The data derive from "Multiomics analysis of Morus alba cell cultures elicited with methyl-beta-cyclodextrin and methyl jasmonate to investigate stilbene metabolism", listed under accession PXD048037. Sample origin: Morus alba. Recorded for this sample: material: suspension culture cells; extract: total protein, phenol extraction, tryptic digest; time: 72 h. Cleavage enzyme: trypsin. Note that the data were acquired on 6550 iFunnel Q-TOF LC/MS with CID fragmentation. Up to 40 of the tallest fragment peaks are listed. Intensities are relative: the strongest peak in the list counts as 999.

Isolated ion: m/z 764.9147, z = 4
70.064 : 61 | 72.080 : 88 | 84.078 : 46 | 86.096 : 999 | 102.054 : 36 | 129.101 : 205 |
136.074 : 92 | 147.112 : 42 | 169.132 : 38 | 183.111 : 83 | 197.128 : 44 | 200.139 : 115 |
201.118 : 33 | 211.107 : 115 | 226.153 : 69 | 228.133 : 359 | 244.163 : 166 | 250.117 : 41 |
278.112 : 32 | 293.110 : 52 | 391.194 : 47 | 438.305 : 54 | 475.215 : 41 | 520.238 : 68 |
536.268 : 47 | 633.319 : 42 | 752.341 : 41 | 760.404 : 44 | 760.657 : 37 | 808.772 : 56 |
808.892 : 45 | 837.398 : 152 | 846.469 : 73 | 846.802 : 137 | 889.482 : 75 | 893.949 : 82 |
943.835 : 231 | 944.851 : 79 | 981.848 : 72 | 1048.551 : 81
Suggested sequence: LNYELTVKPVILGLETDHSVVAEYEPK [99%]
Modified residues: none
Elemental formula: C140H222N32O44
Calculated mass: 3055.6118 Da
Precursor mass error: +5.9 ppm
Backbone bonds with an ion: 13 of 26
Protein match: glutathione transferase (L484_009075, W9QWQ9)
Observed mass: 3055.630 Da
Order not fixed by the main ion series: T6-K8, P9-I11, E15-E23, Y24-E25
Explained peaks: imm P (70.06), imm V (72.08), imm L/I (86.10), imm E (102.05), y1-18 (129.10), imm Y (136.07), y1 (147.11), internal-PV-28 (169.13), internal-PV (197.13), a2 (200.14), b2-17 (211.11), y2-18 (226.15), b2 (228.13), y2 (244.16), internal-NY-28 (250.12), internal-NY (278.11), internal-YE (293.11), b3 (391.19), internal-KPVI (438.31), b4 (520.24), y4 (536.27), b5 (633.32), y13^2 (752.34), p-18^4 (760.40), p-17^4 (760.66), y22^3 (808.77), y14^2 (808.89), y15^2 (837.40), y23^3 (846.47), y23^3 isotope (846.80), y24^3 (889.48), y16^2 (893.95), y25^3 (943.84), y26^3 (981.85), y19^2 (1048.55)